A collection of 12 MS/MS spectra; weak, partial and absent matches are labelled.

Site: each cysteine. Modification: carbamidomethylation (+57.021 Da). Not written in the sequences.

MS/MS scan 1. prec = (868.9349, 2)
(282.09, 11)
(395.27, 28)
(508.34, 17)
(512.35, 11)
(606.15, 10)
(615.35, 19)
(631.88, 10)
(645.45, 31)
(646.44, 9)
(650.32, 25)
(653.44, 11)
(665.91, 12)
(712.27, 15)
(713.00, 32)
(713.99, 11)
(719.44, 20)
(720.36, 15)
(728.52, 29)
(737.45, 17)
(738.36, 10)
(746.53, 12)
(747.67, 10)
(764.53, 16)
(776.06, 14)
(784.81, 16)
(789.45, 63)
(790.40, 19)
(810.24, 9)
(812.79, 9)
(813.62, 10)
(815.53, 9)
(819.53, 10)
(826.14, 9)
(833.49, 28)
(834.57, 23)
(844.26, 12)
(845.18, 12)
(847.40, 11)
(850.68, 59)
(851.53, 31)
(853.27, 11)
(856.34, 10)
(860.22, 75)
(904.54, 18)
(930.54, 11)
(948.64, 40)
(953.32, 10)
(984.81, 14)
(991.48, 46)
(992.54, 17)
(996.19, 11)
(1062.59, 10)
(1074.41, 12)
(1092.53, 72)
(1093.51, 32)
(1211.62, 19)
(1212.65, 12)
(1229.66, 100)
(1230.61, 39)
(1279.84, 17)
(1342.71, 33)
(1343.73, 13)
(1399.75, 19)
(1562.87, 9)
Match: PAILLHTSDGGANWER [firm]
Calculated monoisotopic mass: 1735.8642 Da
Taxon: Chlamydomonas reinhardtii
Ion assignments: y7 789.45 | y8 904.54 | y9 991.48 | y10 1092.53 | y11 1229.66 | y12 1342.71 | b4 395.27 | b5 508.34 | b6 645.45 | b7 746.53 | b8 833.49 | b9 948.64 | b11 1062.59 | b15 1562.87 | y11-H2O 1211.62 | b7-H2O 728.52 | b8-H2O 815.53 | b9-H2O 930.54 | parent-H2O 2+ 860.22 | b6 isotope 646.44 | y7 isotope 790.40 | y9 isotope 992.54 | y10 isotope 1093.51 | y11-H2O isotope 1212.65 | y11 isotope 1230.61 | y12 isotope 1343.73

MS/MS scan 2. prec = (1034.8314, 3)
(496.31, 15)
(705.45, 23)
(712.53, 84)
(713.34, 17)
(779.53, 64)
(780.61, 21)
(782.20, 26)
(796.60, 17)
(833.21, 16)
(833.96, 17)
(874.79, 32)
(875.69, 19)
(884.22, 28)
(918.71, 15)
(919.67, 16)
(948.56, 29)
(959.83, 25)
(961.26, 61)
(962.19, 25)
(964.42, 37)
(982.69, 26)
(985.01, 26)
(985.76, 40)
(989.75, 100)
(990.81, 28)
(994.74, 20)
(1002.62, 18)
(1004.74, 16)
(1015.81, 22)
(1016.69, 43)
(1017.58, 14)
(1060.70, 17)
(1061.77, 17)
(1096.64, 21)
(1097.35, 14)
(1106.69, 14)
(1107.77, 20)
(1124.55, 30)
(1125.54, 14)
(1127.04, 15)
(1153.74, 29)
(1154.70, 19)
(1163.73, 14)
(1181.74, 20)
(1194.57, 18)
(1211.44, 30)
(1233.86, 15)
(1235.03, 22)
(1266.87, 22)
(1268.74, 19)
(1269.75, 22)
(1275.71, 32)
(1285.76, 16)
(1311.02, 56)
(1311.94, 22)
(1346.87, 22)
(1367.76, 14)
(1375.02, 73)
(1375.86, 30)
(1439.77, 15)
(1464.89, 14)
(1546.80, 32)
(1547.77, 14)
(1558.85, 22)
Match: GPAGAGAAQDDAAAGPGPGSSAVN[+0.9840]GGTSGSLVALHR [fair]; alternatively GPAGAGAAQDDAAAGPGPGSSAVNGGTSGSLVALHR selected as M+1 [speculative]
Deamidation and a 13C precursor both add about 1 Da.
Taxon: Chlamydomonas reinhardtii
Ion assignments (best match): y4 496.31 | y13 1269.75 | y15 1439.77 | y21 2+ 961.26 | y22 2+ 989.75 | y25 2+ 1096.64 | y27 2+ 1211.44 | y28 2+ 1275.71 | y29 2+ 1311.02 | y29 3+ 874.79 | y30 2+ 1346.87 | y31 2+ 1375.02 | b14 1124.55 | b35 2+ 1464.89 | y23-H2O 2+ 1016.69 | b12-H2O 964.42 | b14 isotope 1125.54

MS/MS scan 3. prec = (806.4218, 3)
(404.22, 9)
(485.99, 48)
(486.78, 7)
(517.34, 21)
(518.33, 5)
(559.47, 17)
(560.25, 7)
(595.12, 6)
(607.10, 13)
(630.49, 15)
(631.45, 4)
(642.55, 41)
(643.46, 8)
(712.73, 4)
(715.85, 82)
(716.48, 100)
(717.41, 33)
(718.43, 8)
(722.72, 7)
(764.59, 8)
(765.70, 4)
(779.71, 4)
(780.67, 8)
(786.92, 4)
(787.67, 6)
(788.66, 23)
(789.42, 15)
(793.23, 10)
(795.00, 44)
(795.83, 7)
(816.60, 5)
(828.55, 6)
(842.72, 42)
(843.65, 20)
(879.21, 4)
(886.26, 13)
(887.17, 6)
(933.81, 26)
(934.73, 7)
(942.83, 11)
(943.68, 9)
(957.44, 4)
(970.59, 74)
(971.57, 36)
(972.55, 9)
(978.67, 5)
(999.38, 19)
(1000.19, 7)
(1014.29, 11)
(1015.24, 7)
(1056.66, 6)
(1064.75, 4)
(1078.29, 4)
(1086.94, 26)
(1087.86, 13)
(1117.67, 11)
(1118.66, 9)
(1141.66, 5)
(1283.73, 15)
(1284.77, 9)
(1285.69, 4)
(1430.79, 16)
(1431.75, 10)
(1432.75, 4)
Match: unknown

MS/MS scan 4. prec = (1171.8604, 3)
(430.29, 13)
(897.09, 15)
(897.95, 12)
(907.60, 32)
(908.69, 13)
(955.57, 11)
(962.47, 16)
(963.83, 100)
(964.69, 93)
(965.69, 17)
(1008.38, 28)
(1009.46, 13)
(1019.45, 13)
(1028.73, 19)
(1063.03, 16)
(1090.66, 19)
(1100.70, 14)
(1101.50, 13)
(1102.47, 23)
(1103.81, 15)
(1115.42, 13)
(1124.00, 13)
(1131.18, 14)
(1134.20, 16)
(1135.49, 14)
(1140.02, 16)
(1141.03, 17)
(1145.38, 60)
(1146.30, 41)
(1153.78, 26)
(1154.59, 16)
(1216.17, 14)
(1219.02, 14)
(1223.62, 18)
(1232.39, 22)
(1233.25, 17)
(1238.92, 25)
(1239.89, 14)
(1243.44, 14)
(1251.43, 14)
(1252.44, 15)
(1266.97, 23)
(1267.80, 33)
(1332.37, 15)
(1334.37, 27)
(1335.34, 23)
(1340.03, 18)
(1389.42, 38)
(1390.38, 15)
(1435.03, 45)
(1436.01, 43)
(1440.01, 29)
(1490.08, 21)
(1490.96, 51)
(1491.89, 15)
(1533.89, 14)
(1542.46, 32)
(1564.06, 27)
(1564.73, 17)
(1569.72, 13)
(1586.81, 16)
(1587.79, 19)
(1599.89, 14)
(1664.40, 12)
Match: SVEAFTTDEGWSFEPPSIFYKEYGDAQ[+0.9840]PADK selected as M+1 [tentative]; alternatively SVEAFTTDEGWSFEPPSIFYKEYGDAQPADK selected as M+2 [speculative]
Deamidation and a 13C precursor both add about 1 Da.
Ion assignments (best match): y4 430.29 | y17 2+ 963.83 | y18 2+ 1028.73 | y19 2+ 1102.47 | y20 2+ 1145.38 | y21 2+ 1238.92 | y22 2+ 1266.97 | y24 2+ 1389.42 | y25 2+ 1440.01 | y26 2+ 1490.08 | y27 2+ 1564.06 | b11 1223.62 | b14 1586.81 | b27 2+ 1542.46 | b9-H2O 962.47 | b10-H2O or y18-H2O 2+ 1019.45 | b14 isotope 1587.79

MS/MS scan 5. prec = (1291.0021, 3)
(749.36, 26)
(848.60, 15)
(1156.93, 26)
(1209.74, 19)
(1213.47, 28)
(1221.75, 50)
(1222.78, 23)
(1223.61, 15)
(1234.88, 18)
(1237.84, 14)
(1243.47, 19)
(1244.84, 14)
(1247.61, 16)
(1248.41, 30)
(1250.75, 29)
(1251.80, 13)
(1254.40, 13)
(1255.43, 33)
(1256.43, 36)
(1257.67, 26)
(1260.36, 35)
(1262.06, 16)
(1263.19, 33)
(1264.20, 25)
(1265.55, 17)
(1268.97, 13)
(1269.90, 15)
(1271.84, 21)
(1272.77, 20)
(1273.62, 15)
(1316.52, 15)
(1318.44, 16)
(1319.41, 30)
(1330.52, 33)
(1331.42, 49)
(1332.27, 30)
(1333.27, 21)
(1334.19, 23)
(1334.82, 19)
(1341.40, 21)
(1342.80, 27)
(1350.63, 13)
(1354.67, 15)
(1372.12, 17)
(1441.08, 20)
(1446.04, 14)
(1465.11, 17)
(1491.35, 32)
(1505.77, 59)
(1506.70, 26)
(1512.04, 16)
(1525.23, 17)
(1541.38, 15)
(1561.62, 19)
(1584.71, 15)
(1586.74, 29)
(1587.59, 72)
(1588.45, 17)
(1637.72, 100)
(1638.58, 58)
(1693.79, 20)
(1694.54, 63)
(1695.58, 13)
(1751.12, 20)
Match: VGDVLLTYENEVILTN[+0.9840]EVYGDKALPYLVPSYNIR [tentative]; alternatively VGDVLLTYEN[+0.9840]EVILTNEVYGDKALPYLVPSYNIR [speculative]; alternatively VGDVLLTYENEVILTNEVYGDKALPYLVPSYNIR selected as M+1 [speculative]
Ion assignments (best match): y6 749.36 | y7 848.60 | y10 1221.75 | y11 1334.82 | y20 2+ 1156.93 | y21 2+ 1213.47 | y23 2+ 1319.41 | y26 2+ 1505.77 | y27 2+ 1587.59 | y28 2+ 1637.72 | y29 2+ 1694.54 | y30 2+ 1751.12 | b23 2+ 1268.97 | b23-H2O 2+ 1260.36 | y10 isotope 1222.78

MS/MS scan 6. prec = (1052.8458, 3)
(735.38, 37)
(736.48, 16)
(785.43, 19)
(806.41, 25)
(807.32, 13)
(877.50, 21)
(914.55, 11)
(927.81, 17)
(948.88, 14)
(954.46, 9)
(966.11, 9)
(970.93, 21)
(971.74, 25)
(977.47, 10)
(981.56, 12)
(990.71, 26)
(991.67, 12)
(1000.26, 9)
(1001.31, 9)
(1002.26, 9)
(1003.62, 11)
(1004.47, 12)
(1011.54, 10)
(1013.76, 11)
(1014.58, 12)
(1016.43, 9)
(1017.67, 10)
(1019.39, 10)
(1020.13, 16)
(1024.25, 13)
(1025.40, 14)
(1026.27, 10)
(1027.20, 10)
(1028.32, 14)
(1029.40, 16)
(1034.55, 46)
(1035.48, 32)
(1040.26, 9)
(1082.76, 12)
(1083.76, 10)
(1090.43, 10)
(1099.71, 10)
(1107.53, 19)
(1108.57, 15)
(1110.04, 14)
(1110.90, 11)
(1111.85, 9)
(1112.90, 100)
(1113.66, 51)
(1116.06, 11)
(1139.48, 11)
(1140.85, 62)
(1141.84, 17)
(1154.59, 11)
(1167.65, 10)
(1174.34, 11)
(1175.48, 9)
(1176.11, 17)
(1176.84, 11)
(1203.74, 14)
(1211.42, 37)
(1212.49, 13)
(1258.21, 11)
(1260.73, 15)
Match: GPGEVGDEDKAVGCLLGAAVGNVLAAPYQGDR selected as M+1 [fair]
Ion assignments: y6 735.38 | y7 806.41 | y8 877.50 | y11 1203.74 | y12 1260.73 | b12 1154.59 | b26 2+ 1211.42 | y6 isotope 736.48 | y7 isotope 807.32

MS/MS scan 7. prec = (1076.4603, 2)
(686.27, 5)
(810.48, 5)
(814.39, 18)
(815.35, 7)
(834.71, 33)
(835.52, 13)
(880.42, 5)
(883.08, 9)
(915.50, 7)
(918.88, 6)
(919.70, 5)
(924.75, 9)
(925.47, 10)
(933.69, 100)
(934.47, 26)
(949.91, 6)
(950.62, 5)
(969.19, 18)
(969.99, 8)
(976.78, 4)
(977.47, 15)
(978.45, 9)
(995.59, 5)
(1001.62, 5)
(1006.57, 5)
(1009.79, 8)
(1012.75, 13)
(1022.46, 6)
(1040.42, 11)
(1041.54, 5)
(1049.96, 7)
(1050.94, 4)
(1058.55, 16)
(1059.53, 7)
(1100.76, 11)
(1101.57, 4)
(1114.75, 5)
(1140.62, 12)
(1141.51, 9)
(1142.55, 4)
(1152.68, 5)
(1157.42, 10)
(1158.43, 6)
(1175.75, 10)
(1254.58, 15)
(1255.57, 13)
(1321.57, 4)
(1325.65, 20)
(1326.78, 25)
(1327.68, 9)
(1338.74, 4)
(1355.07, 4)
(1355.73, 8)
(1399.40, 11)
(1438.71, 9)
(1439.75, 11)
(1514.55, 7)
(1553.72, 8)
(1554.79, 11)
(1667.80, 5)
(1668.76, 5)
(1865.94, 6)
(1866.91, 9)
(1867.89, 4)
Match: GASAPTNN[+0.9840]LANYYGACSYEK [fair]; alternatively GASAPTN[+0.9840]NLANYYGACSYEK [speculative]
The site of the modification is ambiguous.
Ion assignments (best match): y5 686.27 | y7 814.39 | y8 977.47 | y9 1140.62 | y10 1254.58 | y11 1325.65 | y12 1438.71 | y13 1553.72 | y14 1667.80 | y14 2+ 834.71 | y16 1865.94 | y16 2+ 933.69 | y17 2+ 969.19 | b12 1175.75 | b13 1338.74 | b9-NH3 810.48 | b10-H2O 880.42 | b11-NH3 995.59 | b13-NH3 1321.57 | y18 2+ or b11 1012.75 | y7 isotope 815.35 | y8 isotope 978.45 | y9 isotope 1141.51 | y10 isotope 1255.57 | y14 isotope 1668.76

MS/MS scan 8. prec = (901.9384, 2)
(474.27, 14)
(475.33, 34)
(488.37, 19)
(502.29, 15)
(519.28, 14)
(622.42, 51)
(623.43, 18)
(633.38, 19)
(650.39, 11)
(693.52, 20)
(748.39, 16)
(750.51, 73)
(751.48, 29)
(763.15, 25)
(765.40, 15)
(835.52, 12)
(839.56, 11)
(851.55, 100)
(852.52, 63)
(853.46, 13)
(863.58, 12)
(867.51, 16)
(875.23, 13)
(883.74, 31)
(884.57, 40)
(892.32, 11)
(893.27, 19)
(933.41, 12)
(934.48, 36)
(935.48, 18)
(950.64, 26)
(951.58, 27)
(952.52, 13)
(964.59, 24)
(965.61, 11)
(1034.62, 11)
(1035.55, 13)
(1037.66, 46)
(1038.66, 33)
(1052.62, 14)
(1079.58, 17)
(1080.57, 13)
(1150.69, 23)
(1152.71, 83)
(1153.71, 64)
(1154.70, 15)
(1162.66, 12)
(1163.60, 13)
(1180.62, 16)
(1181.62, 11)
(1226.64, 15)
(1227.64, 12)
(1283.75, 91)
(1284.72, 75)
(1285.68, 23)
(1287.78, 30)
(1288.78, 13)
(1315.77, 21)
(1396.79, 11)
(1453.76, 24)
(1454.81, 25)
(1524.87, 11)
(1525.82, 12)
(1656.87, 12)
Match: YNAGLMDSVTGAFTNIK selected as M+1 [firm]
Calculated monoisotopic mass: 1800.8716 Da
Taxon: Chlamydomonas reinhardtii
Ion assignments: y4 475.33 | y5 622.42 | y6 693.52 | y7 750.51 | y8 851.55 | y9 950.64 | y10 1037.66 | y11 1152.71 | y12 1283.75 | y13 1396.79 | y14 1453.76 | y15 1524.87 | y15 2+ 763.15 | b5 519.28 | b6 650.39 | b7 765.40 | b9 951.58 | b10 1052.62 | b12 1180.62 | b5-NH3 502.29 | b6-NH3 633.38 | b7-NH3 748.39 | b8-NH3 835.52 | b9-H2O 933.41 | b9-NH3 934.48 | b10-H2O 1034.62 | b10-NH3 1035.55 | b12-H2O 1162.66 | b12-NH3 1163.60 | b15-NH3 1525.82 | y5 isotope 623.43 | y7 isotope 751.48 | b9-NH3 isotope 935.48 | b9 isotope 952.52 | y10 isotope 1038.66 | y11 isotope 1153.71 | b12 isotope 1181.62 | y12 isotope 1284.72 | y14 isotope 1454.81

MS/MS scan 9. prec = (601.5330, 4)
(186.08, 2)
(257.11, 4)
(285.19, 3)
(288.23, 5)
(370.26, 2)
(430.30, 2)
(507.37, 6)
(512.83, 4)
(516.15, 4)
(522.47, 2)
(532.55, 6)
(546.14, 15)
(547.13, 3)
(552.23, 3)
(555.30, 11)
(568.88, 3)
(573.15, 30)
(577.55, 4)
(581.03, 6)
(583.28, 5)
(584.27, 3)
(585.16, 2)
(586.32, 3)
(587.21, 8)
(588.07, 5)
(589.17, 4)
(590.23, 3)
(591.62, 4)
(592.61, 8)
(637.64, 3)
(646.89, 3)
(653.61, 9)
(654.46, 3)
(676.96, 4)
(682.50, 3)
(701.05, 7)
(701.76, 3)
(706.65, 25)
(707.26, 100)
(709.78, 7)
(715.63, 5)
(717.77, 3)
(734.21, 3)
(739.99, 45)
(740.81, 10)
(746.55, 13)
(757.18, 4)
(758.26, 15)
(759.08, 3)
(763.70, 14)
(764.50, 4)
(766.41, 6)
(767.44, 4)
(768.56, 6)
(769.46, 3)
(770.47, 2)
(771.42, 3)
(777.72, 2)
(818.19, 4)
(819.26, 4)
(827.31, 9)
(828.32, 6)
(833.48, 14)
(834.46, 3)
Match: GGAVCSVHPDKEASLQCVVCTK selected as M+1 [firm]
Calculated monoisotopic mass: 2401.1188 Da
Taxon: Chlamydomonas reinhardtii
Ion assignments: y4 507.37 | y6 766.41 | y17 3+ 653.61 | y19 3+ 739.99 | y20 3+ 763.70 | b3 186.08 | b4 285.19 | b8 768.56

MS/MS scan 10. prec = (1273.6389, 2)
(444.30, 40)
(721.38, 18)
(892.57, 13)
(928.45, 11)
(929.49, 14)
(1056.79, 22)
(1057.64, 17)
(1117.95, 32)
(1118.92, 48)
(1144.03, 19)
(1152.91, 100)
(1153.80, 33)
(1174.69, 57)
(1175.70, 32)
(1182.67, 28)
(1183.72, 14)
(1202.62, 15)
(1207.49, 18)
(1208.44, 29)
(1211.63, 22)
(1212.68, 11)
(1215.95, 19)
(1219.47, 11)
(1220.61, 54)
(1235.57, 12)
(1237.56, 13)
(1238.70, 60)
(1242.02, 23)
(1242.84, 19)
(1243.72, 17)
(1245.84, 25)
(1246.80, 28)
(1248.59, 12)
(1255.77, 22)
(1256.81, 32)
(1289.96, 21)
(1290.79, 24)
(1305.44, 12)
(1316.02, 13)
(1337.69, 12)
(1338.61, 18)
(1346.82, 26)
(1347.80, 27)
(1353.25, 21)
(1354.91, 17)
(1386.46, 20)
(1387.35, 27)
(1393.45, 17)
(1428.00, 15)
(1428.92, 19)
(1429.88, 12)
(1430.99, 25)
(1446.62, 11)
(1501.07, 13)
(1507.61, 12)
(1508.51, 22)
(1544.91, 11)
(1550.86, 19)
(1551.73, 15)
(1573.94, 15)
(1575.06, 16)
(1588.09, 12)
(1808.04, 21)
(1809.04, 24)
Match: QLPDGNISFNLTAGPEN[+0.9840]FSVPVTK [speculative]; alternatively QLPDGNISFNLTAGPENFSVPVTK selected as M+1 [speculative]; alternatively QLPDGN[+0.9840]ISFNLTAGPENFSVPVTK [speculative]; alternatively QLPDGNISFN[+0.9840]LTAGPENFSVPVTK [speculative]
Deamidation and a 13C precursor both add about 1 Da.
Ion assignments (best match): y4 444.30 | y8 892.57 | y11 1175.70 | y12 1246.80 | y13 1347.80 | y17 1809.04 | b14 1428.92 | b7-NH3 721.38 | b11-NH3 1182.67 | b11-NH3 isotope 1183.72 | b14 isotope 1429.88

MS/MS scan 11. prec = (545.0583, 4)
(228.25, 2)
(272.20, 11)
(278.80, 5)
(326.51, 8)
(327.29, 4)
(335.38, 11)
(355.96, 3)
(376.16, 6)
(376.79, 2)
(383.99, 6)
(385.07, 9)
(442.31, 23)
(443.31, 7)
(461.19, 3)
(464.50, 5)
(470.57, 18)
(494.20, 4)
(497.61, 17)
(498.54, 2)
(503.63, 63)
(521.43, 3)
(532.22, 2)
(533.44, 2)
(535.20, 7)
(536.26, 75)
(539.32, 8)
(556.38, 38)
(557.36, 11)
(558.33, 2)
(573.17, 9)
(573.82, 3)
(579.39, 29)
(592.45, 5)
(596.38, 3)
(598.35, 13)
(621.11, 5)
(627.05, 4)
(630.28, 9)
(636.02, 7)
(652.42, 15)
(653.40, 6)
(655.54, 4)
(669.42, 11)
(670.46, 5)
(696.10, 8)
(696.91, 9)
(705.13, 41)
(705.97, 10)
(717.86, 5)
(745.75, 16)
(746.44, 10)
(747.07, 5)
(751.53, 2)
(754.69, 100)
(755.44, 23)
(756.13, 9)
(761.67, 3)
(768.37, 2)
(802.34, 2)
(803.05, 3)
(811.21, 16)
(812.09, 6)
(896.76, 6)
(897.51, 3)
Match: QVFADHKVDVLGVVINGLPR selected as M+1 [firm]
Calculated monoisotopic mass: 2175.2164 Da
Taxon: Chlamydomonas reinhardtii
Ion assignments: y2 272.20 | y4 442.31 | y5 556.38 | y6 669.42 | y6 2+ 335.38 | b2 228.25 | b12 2+ 655.54 | b13 2+ 705.13 | b13 3+ 470.57 | b14 2+ 754.69 | b14 3+ 503.63 | b15 2+ 811.21 | b17 3+ 598.35 | y6-NH3 652.42 | b13-H2O 2+ 696.10 | y5-NH3 or y15 3+ 539.32 | y4 isotope 443.31 | y5 isotope 557.36 | y6-NH3 isotope 653.40 | y6 isotope 670.46

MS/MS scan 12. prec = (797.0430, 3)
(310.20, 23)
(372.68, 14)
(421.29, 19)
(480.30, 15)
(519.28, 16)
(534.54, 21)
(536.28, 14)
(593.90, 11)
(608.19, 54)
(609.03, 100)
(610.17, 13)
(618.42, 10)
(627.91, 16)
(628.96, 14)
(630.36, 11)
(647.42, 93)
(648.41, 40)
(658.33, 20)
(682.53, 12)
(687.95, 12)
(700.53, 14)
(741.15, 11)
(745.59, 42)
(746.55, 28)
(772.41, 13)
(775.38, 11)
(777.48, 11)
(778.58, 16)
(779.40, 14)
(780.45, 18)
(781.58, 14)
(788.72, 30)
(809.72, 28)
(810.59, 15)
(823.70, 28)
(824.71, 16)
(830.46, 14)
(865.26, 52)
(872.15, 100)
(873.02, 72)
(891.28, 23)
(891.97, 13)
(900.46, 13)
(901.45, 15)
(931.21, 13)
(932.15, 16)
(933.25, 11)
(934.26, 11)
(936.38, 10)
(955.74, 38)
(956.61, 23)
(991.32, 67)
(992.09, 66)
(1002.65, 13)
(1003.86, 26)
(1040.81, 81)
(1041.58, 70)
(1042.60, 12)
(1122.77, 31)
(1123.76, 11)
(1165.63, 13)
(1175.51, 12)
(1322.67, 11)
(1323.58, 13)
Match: RYQAKPPPEFCDQYEAVYK [firm]
Calculated monoisotopic mass: 2388.1209 Da
Taxon: Chlamydomonas reinhardtii
Ion assignments: y2 310.20 | y4 480.30 | y6 772.41 | y7 900.46 | y9 1175.51 | y10 1322.67 | y13 2+ 823.70 | y14 2+ 872.15 | y15 2+ 936.38 | b4 519.28 | b5 647.42 | b6 2+ 372.68 | b7 2+ 421.29 | b9 2+ 534.54 | b10 2+ 608.19 | b11 2+ 687.95 | b12 2+ 745.59 | b13 2+ 809.72 | b14 2+ 891.28 | b15 2+ 955.74 | b16 2+ 991.32 | b17 2+ 1040.81 | b5-NH3 630.36 | b5 isotope 648.41

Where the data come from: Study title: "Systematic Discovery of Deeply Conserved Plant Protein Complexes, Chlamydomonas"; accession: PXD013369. Taxonomy: Chlamydomonas reinhardtii. Sample details: run type: fraction series; strain: UTEX 2337 (cell wall-less); material: whole cells; extract: nuclear extract (CelLytic PN kit); method: size exclusion fractionation (BioSep-SEC-s4000), Orbitrap Fusion; fraction: 34. Digestion of the proteins employed trypsin. MS2 resolution: low (0.5 m/z tolerance).